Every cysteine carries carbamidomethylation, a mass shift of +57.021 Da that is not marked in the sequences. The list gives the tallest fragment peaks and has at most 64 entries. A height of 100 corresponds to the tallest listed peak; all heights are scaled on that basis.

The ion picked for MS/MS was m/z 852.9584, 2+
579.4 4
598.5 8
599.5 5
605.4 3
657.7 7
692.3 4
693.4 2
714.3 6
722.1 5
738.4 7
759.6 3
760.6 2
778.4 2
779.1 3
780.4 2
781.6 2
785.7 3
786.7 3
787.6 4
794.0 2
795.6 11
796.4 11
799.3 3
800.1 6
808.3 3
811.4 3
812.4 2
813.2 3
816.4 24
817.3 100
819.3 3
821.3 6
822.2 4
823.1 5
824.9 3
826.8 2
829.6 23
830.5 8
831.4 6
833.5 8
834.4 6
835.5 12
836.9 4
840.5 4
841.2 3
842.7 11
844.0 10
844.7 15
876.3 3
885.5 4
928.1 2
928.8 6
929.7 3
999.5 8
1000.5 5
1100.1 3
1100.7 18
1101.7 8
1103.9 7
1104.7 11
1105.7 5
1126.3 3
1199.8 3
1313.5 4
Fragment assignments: 579.4 (y4) | 829.6 (y6 +HL) | 1100.7 (y9 +TAV) | 1199.8 (y10 +V) | 795.6 (y13++ +YLN) | 605.4 (b5) | 844.0 (p-H2O++) | 830.5 (y6 13C) | 1101.7 (y9 13C)
Best candidate: DYLNVTAVHLFKER
How sure: very high, 99%
Modifications: none
Calculated mass: 1703.8995 Da
Matched intensity: 18%
Cleavages seen: 5 of 13
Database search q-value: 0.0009
Protein: Coagulation factor XIII A chain (F13a1, Q8BH61)
Residues: 44-57
Organism: Mus musculus
Observed mass: 1703.902 Da
Order not shown by the fragments: Y2-N4, T6-V8, H9-L10, F11-R14

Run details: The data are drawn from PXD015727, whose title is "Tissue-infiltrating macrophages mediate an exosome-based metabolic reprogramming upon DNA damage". Material from Mus musculus was analysed. Sample details: run type: fraction series; material: bone marrow-derived macrophage conditioned medium; medium: serum-free medium; time: 24 hours culture; extract: SDS-PAGE gel slices, in-gel trypsin digest. The sample was digested using trypsin. Mass spectrometer used: LTQ Orbitrap. Fragment masses are of low resolution, good to about 0.5 m/z.